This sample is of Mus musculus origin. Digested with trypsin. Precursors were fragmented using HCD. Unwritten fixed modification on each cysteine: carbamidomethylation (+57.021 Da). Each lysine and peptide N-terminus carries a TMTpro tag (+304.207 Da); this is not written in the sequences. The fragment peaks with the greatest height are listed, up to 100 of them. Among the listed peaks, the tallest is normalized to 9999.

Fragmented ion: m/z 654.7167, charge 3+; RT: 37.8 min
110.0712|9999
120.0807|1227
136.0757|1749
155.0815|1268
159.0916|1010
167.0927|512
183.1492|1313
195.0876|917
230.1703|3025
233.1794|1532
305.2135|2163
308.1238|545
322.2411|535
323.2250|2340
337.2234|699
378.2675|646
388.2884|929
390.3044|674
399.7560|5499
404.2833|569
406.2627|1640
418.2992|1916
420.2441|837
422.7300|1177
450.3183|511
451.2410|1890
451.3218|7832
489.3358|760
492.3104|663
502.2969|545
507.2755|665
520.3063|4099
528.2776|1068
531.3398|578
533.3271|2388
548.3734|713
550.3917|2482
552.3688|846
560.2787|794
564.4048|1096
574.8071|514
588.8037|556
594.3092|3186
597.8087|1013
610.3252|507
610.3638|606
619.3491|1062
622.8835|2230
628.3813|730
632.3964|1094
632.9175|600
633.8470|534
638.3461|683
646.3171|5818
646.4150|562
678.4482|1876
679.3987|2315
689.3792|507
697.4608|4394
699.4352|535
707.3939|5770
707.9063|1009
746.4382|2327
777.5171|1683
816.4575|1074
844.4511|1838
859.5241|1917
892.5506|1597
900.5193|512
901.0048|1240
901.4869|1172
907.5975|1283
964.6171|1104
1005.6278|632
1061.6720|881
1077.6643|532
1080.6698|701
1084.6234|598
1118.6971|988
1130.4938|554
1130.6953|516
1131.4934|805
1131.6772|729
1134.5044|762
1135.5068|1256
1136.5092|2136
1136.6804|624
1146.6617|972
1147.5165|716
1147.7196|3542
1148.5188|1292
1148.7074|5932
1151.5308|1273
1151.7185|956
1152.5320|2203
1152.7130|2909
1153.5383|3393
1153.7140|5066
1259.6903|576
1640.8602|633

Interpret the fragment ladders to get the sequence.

Precursor: m/z 654.7167; charge: 3+; neutral mass: 1961.128 Da.

y ladder (C-terminus first), start = water + proton (19.018):
y1 451.3218: +432.3040 = K(+304.21)
y2 550.3917: +99.0699 = V
y3 697.4608: +147.0691 = F
y5 907.5975: +210.1367 = possibly L/I + P
y6 964.6171: +57.0196 = G
y7 1061.6720: +97.0549 = P
y8 1118.6971: +57.0251 = G
Final y -> MH+: 843.44 = a gap, not read here

b ions, from the N-terminus, starting at a proton (1.007):
b1 420.2441: +419.2368 = D with the terminal +304.21
b2 507.2755: +87.0314 = S
b3 594.3092: +87.0337 = S
b4 707.3939: +113.0847 = L/I
b5 844.4511: +137.0572 = H

These steps get as far as DSSLHGPG[210.1367 Da]FVK, leaving the gaps open. L is written for L/I.

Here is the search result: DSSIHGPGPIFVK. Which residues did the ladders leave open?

210.1367 Da is PI, whose residues add up to 210.137.
The whole peptide comes to 1961.123 Da, against 1961.128 measured.

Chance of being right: 0.99
Matched peaks:
110.07	imm. H
120.08	imm. F
305.21	whole tag
420.24	b1
422.73	b5²⁺
451.24	b6²⁺
451.32	y1
507.28	b2
528.28	b8²⁺
531.34	y7²⁺
550.39	y2
594.31	b3
628.38	y9²⁺
679.40	a4
689.38	b4-H2O
697.46	y3
707.39	b4
816.46	a5
844.45	b5
907.60	y5
964.62	y6
1061.67	y7
1118.70	y8